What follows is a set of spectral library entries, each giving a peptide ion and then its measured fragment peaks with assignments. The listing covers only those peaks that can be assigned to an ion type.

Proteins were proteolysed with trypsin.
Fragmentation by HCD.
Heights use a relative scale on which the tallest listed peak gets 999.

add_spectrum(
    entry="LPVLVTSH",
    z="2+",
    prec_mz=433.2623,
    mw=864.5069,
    data=[(110.072,899,"imm(H)"),(156.077,705,"y1"),(169.134,999,"int(PV-CO)"),(183.149,339,"a2"),(197.129,592,"int(PV)"),(211.144,300,"b2"),(243.109,354,"y2"),(310.214,369,"b3"),(344.156,411,"y3"),(376.719,765,"y7++"),(443.228,464,"y4"),(556.306,928,"y5"),(655.384,606,"y6"),(752.422,346,"y7")]
)
Reliability: 99%

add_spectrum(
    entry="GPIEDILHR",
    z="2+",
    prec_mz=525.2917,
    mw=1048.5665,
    data=[(110.071,256,"imm(H)"),(127.087,806,"a2"),(155.082,966,"b2"),(175.120,405,"y1"),(240.172,150,"a3"),(268.166,130,"b3"),(312.178,164,"y2"),(425.263,193,"y3"),(496.781,109,"y8++"),(538.350,285,"y4"),(653.375,490,"y5"),(764.402,86,"y6-H2O"),(782.417,999,"y6"),(895.506,420,"y7")]
)
Reliability: 99%